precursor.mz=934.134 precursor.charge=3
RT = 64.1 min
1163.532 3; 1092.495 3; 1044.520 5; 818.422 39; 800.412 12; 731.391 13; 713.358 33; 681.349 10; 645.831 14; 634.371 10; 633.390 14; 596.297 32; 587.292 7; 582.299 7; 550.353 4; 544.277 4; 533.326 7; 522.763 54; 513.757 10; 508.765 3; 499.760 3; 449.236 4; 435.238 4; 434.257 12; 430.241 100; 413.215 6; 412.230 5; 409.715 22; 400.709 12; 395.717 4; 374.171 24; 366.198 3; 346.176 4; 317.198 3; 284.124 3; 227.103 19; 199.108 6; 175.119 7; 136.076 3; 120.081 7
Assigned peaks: 175.12 [y1], 430.24 [y4], 713.36 [y7], 1092.50 [y10], 1163.53 [y11], 434.26 [b1], 533.33 [b2], 412.23 [y4-H2O], 413.22 [y4-NH3], 731.39 [b4-CH4SO], 818.42 [b5-CH4SO], 1044.52 [b7-CH4SO], 284.12 [int. DPA], 374.17 [int. PEF], 544.28 [int. PEFVA], 120.08 [imm(F)], 136.08 [imm(Y)]
Best hit: (+304.21)-EVM(+15.99)DSPEFVAIVAYTDPADPSAR
Match probability: 90%
Formula: C117[13C]7H191N27[15N]2O42S
Calculated mass: 2799.3598 Da
Explained intensity: 51%
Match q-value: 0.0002
Neutral mass: 2799.380 Da

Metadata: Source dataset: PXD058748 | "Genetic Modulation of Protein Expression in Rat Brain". The sample analysed here came from Rattus norvegicus. Brain proteomes of two parental rat strains and 29 HXB/BXH recombinant inbred strains were profiled by TMT-based proteomics to map genetic regulation of protein expression. Runs are fractions of pooled TMT-labelled samples, so individual strains are mixed within each run. Digestion protease: trypsin. The instrument was Orbitrap Fusion, and the fragmentation method was HCD.